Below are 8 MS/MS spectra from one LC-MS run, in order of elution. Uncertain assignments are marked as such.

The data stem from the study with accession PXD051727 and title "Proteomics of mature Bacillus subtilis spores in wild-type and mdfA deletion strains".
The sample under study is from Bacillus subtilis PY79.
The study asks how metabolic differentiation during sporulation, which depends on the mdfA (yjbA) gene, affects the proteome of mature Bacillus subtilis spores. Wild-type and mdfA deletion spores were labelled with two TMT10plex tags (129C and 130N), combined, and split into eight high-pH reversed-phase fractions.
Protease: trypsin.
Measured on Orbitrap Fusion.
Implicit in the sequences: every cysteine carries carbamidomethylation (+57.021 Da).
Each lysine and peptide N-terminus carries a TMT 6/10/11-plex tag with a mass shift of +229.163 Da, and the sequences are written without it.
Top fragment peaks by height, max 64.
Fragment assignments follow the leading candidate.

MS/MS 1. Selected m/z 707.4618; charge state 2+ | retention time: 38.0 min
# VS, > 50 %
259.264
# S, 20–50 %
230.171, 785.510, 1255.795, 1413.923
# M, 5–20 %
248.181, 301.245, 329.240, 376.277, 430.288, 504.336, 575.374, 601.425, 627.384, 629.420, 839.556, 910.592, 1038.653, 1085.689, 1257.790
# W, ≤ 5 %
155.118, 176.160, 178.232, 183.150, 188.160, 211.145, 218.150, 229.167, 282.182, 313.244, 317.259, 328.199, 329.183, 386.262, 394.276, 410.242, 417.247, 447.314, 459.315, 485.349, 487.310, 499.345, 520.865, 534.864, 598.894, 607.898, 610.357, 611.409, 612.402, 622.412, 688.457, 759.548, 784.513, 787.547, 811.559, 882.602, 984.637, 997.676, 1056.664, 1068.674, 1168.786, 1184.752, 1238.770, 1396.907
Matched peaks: 376.277 y_1, 447.314 y_2, 329.240 b_1, 386.262 b_2, 499.345 b_3, 430.288 y_2-NH3, 1068.674 y_8-NH3, 301.245 a_1, 230.171 whole tag
Peptide: VGLLQARAK [0.35]
Precursor neutral mass: 1412.909 Da

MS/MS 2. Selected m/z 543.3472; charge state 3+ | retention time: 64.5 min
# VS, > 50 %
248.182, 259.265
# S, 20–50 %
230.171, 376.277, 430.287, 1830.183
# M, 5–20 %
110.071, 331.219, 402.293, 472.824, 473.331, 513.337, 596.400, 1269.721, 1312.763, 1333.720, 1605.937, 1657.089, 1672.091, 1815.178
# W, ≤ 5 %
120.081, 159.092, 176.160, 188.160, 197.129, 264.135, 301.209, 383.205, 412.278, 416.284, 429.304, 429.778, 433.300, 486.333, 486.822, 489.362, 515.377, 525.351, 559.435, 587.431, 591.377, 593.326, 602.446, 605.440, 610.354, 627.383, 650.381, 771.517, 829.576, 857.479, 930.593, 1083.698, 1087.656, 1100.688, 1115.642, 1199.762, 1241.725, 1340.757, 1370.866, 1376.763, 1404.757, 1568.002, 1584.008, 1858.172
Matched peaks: nothing assigned
Peptide: no peptide assigned
Precursor neutral mass: 1627.020 Da

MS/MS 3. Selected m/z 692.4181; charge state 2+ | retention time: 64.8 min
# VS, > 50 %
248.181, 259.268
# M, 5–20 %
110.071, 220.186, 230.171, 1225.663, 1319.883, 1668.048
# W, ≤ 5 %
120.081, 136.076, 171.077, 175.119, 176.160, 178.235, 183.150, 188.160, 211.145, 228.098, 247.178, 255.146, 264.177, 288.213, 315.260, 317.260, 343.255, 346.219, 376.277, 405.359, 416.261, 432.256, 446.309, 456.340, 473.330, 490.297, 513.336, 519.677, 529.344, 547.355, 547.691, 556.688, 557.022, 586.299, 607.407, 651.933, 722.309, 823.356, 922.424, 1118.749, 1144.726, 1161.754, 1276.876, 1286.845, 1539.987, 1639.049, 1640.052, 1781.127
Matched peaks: nothing assigned
Peptide: unknown
Precursor neutral mass: 1382.822 Da

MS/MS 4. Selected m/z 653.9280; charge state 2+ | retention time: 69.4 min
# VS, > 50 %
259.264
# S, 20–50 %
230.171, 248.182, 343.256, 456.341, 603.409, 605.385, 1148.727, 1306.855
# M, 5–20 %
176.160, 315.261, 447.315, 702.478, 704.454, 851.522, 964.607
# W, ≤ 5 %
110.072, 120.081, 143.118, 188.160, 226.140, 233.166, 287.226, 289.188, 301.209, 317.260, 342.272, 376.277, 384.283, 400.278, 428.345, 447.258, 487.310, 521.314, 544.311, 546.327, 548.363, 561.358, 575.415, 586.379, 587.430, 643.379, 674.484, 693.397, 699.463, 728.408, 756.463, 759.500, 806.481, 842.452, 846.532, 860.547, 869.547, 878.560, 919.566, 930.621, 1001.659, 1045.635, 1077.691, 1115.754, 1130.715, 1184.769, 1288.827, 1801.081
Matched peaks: nothing assigned
Peptide: none found
Precursor neutral mass: 1305.841 Da

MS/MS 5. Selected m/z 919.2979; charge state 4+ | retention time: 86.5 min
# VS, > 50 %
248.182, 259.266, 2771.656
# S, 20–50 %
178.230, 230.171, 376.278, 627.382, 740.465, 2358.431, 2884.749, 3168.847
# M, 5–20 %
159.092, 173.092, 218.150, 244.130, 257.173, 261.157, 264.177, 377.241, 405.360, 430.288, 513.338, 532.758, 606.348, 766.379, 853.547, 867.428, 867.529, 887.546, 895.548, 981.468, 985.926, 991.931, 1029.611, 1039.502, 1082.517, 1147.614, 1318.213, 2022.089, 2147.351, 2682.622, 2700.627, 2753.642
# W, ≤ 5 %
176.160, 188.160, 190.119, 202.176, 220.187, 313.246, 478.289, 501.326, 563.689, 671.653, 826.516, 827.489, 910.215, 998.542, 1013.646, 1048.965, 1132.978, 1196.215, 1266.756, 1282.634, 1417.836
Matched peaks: nothing assigned
Peptide: unknown
Precursor neutral mass: 3673.162 Da

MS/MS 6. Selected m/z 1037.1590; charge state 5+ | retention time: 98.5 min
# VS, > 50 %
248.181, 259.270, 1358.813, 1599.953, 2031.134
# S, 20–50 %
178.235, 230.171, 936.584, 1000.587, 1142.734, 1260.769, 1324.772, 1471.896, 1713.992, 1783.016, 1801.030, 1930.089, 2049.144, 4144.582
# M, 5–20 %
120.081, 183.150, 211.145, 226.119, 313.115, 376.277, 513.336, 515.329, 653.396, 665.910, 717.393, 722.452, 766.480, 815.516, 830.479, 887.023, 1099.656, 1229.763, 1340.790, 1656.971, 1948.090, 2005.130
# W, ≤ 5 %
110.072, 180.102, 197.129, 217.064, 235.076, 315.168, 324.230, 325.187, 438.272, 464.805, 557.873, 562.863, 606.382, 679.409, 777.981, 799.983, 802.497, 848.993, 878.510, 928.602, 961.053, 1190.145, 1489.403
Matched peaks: nothing assigned
Peptide: unknown
Precursor neutral mass: 5180.759 Da

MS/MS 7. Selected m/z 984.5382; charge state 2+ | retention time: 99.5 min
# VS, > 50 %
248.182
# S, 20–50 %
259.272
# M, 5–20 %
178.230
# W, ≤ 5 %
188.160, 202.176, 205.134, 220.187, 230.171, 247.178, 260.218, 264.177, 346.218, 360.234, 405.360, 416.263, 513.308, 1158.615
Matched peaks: nothing assigned
Peptide: unidentified
Precursor neutral mass: 1967.062 Da

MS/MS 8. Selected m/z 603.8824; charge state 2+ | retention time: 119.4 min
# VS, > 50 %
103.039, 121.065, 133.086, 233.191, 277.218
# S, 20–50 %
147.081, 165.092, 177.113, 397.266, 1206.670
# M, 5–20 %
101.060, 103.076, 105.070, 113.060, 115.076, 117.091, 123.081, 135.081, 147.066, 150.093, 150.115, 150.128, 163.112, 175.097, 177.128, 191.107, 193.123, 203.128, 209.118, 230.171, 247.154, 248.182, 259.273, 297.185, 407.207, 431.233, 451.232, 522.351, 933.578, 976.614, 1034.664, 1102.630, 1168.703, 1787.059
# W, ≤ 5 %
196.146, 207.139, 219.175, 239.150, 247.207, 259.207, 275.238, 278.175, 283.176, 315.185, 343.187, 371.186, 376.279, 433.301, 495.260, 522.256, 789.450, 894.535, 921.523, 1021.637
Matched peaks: nothing assigned
Peptide: unassigned
Precursor neutral mass: 1205.750 Da